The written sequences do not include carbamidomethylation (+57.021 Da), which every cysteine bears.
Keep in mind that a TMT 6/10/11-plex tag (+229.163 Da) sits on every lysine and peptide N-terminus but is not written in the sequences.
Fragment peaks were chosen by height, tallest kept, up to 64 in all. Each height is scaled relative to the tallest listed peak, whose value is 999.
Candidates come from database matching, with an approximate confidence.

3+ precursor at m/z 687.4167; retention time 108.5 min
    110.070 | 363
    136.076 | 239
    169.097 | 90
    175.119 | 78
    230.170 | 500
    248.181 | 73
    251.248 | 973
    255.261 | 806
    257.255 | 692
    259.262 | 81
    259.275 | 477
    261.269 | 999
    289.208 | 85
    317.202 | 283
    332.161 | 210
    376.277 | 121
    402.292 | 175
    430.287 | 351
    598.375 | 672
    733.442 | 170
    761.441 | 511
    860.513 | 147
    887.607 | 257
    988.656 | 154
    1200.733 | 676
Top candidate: SLPAYVPDTPGKK (0.99)
Modifications: only the fixed ones
Calculated mass: 2059.2286 Da
Share of listed intensity explained: 50%
Bonds covered: 8 of 12
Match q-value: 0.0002
From protein: La-related protein 1 (MGAL_10B072691, A0A8B6HTX5)
Protein's organism: Mytilus galloprovincialis
Observed mass: 2059.228 Da
Order not fixed by the main ion series: P3-A4, P7-D8, P10-K12
Fragment ions: y7 (1200.733), b4 (598.375), b5 (761.441), whole tag (230.170), b2 (430.287), b1 (317.202), y4 (887.607), imm. Y (136.076), int. PAY (332.161), a2 (402.292), a5 (733.442), y5 (988.656), b6 (860.513), y1 (376.277), a1 (289.208)

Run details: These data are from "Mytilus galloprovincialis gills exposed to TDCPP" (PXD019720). In terms of species, the sample is from Mytilus galloprovincialis. The sample: run type: fraction series; material: gills; mixed conditions: control, solvent control (acetone) and TDCPP 10 µg/L at 7 and 28 days; extract: high pH reversed-phase peptide fraction; fraction: fraction 6. Cleaved with trypsin. Mass spectrometer: LTQ Orbitrap Elite.